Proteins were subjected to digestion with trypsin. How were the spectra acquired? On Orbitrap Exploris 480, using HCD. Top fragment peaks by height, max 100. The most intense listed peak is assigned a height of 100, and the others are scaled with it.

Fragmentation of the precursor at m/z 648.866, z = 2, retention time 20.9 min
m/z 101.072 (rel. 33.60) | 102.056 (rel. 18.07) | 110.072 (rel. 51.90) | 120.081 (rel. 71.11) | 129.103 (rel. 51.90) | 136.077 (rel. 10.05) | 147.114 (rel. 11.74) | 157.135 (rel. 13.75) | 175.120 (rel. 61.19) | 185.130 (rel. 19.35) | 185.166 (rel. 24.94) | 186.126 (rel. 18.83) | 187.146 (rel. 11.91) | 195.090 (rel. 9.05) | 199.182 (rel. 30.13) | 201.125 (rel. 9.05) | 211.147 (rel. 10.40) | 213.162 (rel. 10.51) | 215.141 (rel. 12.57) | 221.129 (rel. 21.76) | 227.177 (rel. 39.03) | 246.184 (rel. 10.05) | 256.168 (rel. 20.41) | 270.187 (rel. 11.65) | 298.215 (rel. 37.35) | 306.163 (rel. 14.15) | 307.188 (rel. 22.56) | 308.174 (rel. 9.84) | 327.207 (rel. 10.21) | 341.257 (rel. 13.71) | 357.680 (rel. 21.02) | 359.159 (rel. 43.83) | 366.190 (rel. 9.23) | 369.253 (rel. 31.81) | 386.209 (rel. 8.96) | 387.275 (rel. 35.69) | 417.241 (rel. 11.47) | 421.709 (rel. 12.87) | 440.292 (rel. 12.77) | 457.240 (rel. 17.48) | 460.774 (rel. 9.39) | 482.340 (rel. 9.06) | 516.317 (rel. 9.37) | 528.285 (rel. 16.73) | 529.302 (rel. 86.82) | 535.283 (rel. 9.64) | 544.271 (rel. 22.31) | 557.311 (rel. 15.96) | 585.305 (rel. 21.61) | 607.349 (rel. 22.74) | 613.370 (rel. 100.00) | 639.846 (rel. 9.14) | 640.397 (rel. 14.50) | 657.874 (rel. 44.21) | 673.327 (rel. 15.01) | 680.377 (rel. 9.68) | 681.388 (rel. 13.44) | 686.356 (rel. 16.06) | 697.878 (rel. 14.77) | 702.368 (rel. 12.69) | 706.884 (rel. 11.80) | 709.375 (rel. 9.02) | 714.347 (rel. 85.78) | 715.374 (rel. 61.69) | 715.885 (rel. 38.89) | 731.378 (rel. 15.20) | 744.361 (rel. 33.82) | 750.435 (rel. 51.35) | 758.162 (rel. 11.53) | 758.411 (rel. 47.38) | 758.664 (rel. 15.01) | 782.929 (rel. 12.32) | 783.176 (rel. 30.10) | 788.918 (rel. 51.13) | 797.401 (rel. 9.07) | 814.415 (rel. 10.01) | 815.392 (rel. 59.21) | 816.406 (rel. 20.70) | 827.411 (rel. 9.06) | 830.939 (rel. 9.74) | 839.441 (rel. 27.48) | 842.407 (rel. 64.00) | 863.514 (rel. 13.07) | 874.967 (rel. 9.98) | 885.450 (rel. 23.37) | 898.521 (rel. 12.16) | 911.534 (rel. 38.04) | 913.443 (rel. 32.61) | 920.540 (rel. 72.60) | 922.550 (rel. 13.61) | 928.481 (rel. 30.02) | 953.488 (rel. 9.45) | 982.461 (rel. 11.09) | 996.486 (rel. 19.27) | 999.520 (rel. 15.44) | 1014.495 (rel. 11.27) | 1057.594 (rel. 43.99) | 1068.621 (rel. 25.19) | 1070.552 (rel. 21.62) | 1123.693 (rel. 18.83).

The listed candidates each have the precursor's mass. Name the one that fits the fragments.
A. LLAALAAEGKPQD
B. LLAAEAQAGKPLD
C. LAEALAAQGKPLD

A
A count of matched b and y ions gives 12 for A, 7 for B and 2 for C.

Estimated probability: 99%
What each peak is:
immonium Q: 101.072
immonium E: 102.056
a2: 199.182
b2: 227.177
b3: 298.215
a4: 341.257
y3: 359.159
b4: 369.253
b5: 482.340
y5: 544.271
y6: 673.327
y7: 744.361
y8: 815.392
y9: 928.481
y10: 999.520
y11: 1070.552